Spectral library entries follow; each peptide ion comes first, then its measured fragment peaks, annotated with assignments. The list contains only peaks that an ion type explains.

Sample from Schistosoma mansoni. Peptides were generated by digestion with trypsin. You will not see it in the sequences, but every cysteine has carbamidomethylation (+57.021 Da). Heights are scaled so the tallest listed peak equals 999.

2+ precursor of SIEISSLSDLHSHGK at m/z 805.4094
129.102|498 [y1-H2O] 130.086|66 [y1-NH3] 147.113|90 [y1] 173.129|999 [a2] 201.123|663 [b2]
215.139|129 [IE-CO internal] 243.135|80 [IE internal] 312.155|116 [b3-H2O] 330.166|658 [b3] 341.194|88 [y3]
565.282|103 [y5] 793.394|112 [y7] 880.429|444 [y8] 1080.541|358 [y10] 1167.572|885 [y11]
Est. probability: 99%